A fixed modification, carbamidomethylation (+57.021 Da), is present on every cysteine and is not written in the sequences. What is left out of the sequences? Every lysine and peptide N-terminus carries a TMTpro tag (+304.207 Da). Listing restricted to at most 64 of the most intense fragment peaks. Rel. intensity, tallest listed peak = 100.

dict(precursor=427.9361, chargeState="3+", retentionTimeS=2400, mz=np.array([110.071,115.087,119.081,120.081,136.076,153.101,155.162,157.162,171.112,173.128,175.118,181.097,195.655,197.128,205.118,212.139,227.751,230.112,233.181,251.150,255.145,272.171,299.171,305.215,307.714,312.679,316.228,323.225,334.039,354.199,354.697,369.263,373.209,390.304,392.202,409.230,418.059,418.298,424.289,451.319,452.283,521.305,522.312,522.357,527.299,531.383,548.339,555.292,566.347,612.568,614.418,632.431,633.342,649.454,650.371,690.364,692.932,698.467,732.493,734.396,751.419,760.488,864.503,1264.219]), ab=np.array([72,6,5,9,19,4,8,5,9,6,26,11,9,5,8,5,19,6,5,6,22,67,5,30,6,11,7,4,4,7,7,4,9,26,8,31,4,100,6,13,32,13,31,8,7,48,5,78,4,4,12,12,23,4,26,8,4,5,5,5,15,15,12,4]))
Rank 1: ILTQLHPR
Match confidence: very strong
Chemical formula: C52[13C]7H101N15[15N]2O14 | Calculated monoisotopic mass: 1280.7889 Da | Error: -1.9 ppm | Explained intensity: 61% | Bond coverage: 7 of 7 | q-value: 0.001 | From protein: Exosome complex component RRP41 (EXOSC4, Q9NPD3) | Position in protein: 111-118 | Protein's organism: Homo sapiens | Neutral mass: 1280.786 Da | Cleavage: one end was not made by the enzyme | Order not shown by the fragments: none
Peaks accounted for: 418.298 (b1), 110.071 (immonium H), 272.171 (y2), 531.383 (b2), 522.312 (y4), 409.230 (y3), 305.215 (cleaved tag), 390.304 (a1), 650.371 (y5), 175.118 (y1), 633.342 (y5-NH3), 255.145 (y2-NH3), 760.488 (b4), 751.419 (y6), 864.503 (y7), 632.431 (b3), 614.418 (b3-H2O), 205.118 (y3^2+), 392.202 (y3-NH3), 251.150 (internal LH), 230.112 (internal TQ), 734.396 (y6-NH3), 732.493 (a4)

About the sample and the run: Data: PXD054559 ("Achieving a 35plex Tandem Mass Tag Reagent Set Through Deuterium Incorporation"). The sample material stems from Homo sapiens. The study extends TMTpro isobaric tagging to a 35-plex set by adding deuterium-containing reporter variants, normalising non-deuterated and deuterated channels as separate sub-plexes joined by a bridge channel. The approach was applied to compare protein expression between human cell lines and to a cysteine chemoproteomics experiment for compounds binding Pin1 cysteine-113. Experimental condition: material: cells. Digestion was done with trypsin. Note that fragmentation was by HCD.